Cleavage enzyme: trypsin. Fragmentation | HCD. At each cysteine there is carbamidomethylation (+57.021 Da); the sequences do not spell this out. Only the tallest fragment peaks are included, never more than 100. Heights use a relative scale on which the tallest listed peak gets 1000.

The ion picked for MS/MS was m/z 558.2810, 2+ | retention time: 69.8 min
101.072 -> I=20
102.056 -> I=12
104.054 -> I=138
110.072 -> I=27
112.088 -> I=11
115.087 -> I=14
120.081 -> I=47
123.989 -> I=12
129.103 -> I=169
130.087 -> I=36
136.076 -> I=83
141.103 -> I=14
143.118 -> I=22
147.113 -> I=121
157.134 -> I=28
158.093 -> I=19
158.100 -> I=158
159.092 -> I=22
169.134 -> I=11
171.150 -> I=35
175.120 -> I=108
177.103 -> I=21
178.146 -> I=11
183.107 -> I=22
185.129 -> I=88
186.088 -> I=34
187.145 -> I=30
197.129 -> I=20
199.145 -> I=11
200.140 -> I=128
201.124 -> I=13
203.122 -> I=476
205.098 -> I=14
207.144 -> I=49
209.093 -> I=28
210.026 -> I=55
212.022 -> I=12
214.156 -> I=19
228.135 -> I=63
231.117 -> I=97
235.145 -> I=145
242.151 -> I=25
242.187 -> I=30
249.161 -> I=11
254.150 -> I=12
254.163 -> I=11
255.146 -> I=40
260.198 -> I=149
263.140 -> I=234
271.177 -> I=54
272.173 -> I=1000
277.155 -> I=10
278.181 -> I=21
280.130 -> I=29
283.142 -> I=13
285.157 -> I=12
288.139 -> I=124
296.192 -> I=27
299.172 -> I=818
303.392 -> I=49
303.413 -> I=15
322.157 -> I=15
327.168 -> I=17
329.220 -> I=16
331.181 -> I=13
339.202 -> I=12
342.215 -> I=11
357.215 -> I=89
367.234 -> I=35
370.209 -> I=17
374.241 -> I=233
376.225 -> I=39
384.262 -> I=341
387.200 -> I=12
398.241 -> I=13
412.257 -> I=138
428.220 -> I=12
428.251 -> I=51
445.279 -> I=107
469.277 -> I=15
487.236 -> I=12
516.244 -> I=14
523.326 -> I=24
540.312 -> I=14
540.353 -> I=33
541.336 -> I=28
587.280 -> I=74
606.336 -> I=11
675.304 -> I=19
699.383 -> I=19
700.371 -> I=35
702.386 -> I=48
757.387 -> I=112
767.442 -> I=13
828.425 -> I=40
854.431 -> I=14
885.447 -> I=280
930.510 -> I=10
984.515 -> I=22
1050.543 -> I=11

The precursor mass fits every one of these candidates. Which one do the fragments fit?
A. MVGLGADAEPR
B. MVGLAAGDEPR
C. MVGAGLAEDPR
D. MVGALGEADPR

Answer: C

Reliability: very strong
Fragment matches: 175.12 (y(1)), 272.17 (y(2)), 387.20 (y(3)), 516.24 (y(4)), 587.28 (y(5)), 700.37 (y(6)), 757.39 (y(7)), 828.43 (y(8)), 885.45 (y(9)), 984.52 (y(10)), 231.12 (b(2)), 288.14 (b(3)), 158.09 (y(1)-17), 254.16 (y(2)-18), 255.15 (y(2)-17), 203.12 (a(2)), 186.09 (internal GAG), 228.14 (internal VGA), 242.15 (internal AGL), 285.16 (internal VGAG), 299.17 (internal GAGL), 102.06 (imm E), 104.05 (imm M), 112.09 (imm R-17)